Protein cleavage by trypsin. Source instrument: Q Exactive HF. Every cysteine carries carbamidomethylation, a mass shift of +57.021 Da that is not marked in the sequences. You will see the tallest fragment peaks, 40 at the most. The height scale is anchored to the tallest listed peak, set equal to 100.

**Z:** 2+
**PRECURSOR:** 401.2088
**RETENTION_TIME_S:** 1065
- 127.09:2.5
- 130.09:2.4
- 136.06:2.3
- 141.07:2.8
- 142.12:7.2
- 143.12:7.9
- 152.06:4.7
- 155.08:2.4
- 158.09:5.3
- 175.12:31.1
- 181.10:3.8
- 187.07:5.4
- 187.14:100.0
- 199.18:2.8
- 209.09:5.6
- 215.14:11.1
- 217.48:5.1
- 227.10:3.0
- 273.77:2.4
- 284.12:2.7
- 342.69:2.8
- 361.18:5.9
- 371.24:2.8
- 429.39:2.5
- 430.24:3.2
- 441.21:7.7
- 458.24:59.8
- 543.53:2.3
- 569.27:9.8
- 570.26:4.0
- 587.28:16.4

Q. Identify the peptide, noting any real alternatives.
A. TIEPGER (95%)

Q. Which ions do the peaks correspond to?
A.
a2: 187.14
y4: 458.24
y1: 175.12
y5: 587.28
b2: 215.14
y5-18: 569.27
y4-17: 441.21
y3: 361.18
int EP-18: 209.09
int GE: 187.07
y1-17: 158.09
int EP: 227.10
int EPG: 284.12
int PG-28: 127.09
int PG: 155.08

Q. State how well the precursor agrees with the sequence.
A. The error is +0.3 ppm, given a calculated m/z of 401.2087.